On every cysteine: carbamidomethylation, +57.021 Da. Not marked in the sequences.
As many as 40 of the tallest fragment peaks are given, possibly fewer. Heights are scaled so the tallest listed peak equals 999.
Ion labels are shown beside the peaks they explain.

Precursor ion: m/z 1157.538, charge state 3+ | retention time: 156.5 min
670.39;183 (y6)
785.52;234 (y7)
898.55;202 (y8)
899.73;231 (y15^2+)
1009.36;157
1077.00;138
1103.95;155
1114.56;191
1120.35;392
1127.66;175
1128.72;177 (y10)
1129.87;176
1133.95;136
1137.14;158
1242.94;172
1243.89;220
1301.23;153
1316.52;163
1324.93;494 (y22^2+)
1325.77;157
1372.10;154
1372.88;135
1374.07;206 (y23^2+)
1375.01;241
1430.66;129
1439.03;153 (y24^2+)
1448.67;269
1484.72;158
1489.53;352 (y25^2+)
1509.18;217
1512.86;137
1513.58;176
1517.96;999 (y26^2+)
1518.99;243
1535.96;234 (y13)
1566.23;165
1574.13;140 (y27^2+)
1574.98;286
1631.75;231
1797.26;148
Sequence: LPIIGTEVYDESNEIDFYEDTEIN[Deamidated]GSHIEK
Certainty: very likely
Also possible: -
PTMs: deamidation on N24 | Theoretical neutral mass: 3469.5937 Da | Bonds covered: 12 of 29 | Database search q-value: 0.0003 | From protein: Cell division protein FtsA (ftsA, P63764) | Organism: Staphylococcus aureus | Precursor neutral mass: 3469.592 Da

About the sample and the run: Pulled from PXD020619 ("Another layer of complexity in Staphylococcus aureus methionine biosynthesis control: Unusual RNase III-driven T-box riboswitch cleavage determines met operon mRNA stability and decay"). Origin (species): Staphylococcus aureus subsp. aureus str. Newman. Sample details: strain: Newman; material: cells; medium: chemically defined medium without methionine; treatment: methionine addition after methionine deprivation; dose: 10 mM methionine; time: 240 min after methionine addition; method: Orbitrap Elite, label-free. The protein sample was treated with trypsin for digestion. Fragmentation was done with CID. Low-resolution MS/MS; allow 0.5 m/z on fragment masses.